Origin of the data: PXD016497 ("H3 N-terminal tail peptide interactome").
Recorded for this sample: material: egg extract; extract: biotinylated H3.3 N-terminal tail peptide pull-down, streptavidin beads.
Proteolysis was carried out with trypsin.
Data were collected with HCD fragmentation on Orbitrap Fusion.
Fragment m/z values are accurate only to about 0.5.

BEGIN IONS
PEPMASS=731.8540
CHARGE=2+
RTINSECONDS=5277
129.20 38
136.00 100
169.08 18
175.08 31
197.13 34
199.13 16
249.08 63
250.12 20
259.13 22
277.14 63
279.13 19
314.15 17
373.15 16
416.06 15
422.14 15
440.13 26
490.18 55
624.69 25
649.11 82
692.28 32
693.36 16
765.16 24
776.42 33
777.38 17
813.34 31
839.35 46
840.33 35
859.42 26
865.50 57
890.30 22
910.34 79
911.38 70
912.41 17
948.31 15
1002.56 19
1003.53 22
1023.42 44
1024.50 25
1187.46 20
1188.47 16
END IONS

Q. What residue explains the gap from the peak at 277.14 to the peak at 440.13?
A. It works out to 162.99, which fits tyrosine (Y) (residue mass 163.06).

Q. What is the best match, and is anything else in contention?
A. EFYIAFSDFPAR (prob. 99%)

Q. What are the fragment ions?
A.
136.00 imm(Y)
175.08 y1
249.08 a2
259.13 b2-H2O
277.14 b2
422.14 b3-H2O
440.13 b3
490.18 y4
692.28 y6
693.36 y6+i
839.35 y7
910.34 y8
1023.42 y9
1024.50 y9+i

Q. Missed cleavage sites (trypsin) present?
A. Zero missed sites.

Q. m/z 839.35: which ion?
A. Assignment for m/z 839.35: y7, i.e. the last 7 residues (FSDFPAR), charge 1+.

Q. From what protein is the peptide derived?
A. Maternal DNA replication licensing factor mcm6 (mmcm6, Q5FWY4), residues 111 to 122; number of other genes with the same peptide: 1.

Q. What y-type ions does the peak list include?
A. y1, y4, y6, y7, y8 and y9.